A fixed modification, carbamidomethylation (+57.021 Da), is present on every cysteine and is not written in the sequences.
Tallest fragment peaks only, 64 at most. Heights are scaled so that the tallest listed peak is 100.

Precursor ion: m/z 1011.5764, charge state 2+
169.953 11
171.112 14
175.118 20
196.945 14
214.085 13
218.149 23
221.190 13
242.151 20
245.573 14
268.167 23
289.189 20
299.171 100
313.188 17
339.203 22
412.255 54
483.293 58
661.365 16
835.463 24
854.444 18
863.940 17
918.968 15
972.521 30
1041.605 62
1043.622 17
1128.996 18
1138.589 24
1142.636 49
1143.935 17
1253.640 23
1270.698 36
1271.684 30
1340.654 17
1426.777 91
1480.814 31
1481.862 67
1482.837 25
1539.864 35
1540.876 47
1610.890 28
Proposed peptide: AVQLAIGVQAVHYNGVLAAK
How sure: near certain, 99%
Modified residues: none
Chemical formula: C92H152N26O25
Monoisotopic mass: 2021.1422 Da
Precursor error: -2.0 ppm
From protein: Protein 4.2 (EPB42, P16452)
Organism: Homo sapiens
Precursor neutral mass: 2021.138 Da
Residues whose order the peaks leave open: A1-V2, G7-V8, A10-V11, Y13-L17, A19-K20
Ions assigned: b2 = 171.112; y2 = 218.149; int QL = 242.151; y3 = 289.189; b3 = 299.171; int QLA = 313.188; b4 = 412.255; b5 = 483.293; y8 = 835.463; y9 = 972.521; y11 = 1142.636; y12-NH3 = 1253.640; y12 = 1270.698; y14 = 1426.777; y15 = 1539.864; y15 iso1 = 1540.876; y16 = 1610.890

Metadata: Sample from Homo sapiens. Sample conditions: material: retinal pigment epithelium, organelle-enriched fraction; clinical group: early AMD (Minnesota Grading System stage 2). enzyme=trypsin. Acquisition was done on Orbitrap Fusion Lumos.